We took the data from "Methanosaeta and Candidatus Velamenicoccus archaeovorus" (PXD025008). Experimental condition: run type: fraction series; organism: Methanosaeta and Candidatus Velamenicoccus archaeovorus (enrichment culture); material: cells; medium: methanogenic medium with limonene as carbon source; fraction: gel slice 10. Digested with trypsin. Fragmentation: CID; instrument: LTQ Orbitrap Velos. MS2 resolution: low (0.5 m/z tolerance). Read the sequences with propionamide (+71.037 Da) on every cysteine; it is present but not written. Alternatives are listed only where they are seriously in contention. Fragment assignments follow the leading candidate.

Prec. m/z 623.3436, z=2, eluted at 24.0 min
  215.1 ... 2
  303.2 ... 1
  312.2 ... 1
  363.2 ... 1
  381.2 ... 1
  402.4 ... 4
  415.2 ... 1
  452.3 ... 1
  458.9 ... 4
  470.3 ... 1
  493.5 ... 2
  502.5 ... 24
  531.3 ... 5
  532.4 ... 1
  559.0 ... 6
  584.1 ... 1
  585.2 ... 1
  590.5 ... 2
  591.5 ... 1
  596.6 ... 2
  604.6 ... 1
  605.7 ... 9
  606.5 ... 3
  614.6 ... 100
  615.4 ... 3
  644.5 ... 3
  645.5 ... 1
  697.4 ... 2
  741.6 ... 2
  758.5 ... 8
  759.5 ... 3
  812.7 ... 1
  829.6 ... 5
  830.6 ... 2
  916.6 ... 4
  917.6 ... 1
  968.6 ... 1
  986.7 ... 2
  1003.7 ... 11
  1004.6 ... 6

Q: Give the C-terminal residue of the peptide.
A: Arginine (R).

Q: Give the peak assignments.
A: 402.4 = y3+ +VKR; 531.3 = y4+ +E; 644.5 = y5+ +L; 758.5 = y6+ +N; 829.6 = y7+ +A; 916.6 = y8+ +S; 458.9 = y8++; 1003.7 = y9+ +S; 502.5 = y9++; 559.0 = y10++ +I; 493.5 = y9-H2O++; 697.4 = b7-H2O+; 215.1 = a2+; 614.6 = p-H2O++; 532.4 = y4+ isotope; 645.5 = y5+ isotope; 759.5 = y6+ isotope; 830.6 = y7+ isotope; 917.6 = y8+ isotope; 1004.6 = y9+ isotope

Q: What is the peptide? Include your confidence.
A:
  EISSANLEVKR (confident)

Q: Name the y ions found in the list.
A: y3, y4, y5, y6, y7, y8, y9 and y10.